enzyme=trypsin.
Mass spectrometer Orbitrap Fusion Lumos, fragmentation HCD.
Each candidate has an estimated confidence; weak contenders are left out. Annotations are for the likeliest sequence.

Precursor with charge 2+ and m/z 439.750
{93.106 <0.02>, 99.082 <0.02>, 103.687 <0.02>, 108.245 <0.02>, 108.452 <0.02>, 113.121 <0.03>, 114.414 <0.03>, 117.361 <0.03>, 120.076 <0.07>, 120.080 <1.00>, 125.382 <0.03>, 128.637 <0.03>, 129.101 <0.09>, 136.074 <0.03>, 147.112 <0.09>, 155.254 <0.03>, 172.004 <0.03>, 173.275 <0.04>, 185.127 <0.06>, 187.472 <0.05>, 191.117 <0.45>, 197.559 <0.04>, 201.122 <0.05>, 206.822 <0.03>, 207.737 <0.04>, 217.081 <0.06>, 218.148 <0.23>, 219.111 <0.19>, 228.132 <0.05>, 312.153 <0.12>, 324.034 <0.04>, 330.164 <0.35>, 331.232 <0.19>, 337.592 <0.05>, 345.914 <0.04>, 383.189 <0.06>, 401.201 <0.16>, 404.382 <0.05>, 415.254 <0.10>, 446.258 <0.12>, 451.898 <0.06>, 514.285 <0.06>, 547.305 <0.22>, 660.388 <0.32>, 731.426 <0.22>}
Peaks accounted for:
147.112,y1
218.148,y2
331.232,y3
446.258,y4
547.305,y5
660.388,y6
731.426,y7
219.111,b2
129.101,y1-18
201.122,y2-17
191.117,a2
185.127,internal AL
217.081,internal TD
312.153,internal LTD-18
330.164,internal LTD
401.201,internal ALTD
120.080,imm(F)
Possible peptides: {"FALTDIAK": "99%"}
Modified residues: none
Elemental formula: C41H67N9O12
Explained intensity: 77%
Bond coverage: 7 of 7
Order taken from the database: none